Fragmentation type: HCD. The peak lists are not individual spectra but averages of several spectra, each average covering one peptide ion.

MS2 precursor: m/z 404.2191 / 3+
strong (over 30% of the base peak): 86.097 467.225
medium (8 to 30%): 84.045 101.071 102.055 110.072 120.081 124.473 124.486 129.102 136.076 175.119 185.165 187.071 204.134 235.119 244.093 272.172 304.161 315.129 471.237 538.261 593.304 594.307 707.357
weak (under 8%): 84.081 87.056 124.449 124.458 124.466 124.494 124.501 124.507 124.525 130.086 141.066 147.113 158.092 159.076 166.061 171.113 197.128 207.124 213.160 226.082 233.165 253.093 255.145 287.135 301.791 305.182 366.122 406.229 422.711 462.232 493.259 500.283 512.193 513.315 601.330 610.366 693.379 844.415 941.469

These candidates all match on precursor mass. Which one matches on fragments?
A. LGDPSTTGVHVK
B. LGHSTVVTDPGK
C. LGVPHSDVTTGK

Select C (LGVPHSDVTTGK). For the b and y ions, the match counts are 2 for A, 3 for B and 10 for C.

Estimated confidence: 99%
Peak annotations:
y1 147.113
y2 204.134
y3 305.182
y4 406.229
y7 707.357
y8 844.415
y8^2 422.711
y9 941.469
y9^2 471.237
b2 171.113
y1-H2O 129.102
y1-NH3 130.086
y9-H2O^2 462.232
imm. K-NH3 84.081
imm. L/I 86.097
imm. H 110.072